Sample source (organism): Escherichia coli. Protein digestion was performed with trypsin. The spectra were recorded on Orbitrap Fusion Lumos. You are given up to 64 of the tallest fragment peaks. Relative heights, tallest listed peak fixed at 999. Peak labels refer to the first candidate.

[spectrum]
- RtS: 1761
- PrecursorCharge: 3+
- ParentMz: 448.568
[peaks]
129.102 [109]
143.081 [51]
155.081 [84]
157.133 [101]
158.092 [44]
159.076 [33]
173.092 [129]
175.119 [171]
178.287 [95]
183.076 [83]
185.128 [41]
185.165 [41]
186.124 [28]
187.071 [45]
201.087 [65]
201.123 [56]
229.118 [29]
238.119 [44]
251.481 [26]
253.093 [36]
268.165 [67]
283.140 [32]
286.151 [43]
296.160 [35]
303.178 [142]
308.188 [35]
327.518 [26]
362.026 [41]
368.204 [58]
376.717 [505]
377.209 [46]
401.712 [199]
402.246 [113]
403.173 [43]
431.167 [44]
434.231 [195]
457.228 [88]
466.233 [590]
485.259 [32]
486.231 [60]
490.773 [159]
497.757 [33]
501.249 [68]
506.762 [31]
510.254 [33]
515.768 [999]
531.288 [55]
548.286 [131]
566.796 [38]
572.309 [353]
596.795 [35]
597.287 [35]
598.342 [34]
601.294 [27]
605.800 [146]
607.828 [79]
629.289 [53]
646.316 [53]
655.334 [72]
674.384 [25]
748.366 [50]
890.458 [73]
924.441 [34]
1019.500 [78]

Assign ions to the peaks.
175.119: y1 +R, 303.178: y3 +GA, 402.246: y4 +V, 531.288: y5 +E, 646.316: y6 +D, 401.712: y7 2+ +R, 466.233: y8 2+ +E, 515.768: y9 2+ +V, 572.309: y10 2+ +I, 607.828: y11 2+ +A, 201.087: b2 +EA, 158.092: y1-NH3, 286.151: y3-NH3, 629.289: y6-NH3, 457.228: y8-H2O 2+, 506.762: y9-H2O 2+, 183.076: b2-H2O, 296.160: b3-H2O, 924.441: b8-H2O, 173.092: a2, 157.133: AI-CO internal, 185.128: AI internal, 201.123: VE-CO internal, 229.118: VE internal

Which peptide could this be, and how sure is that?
{"EAIVERDEVGAR": "99%"}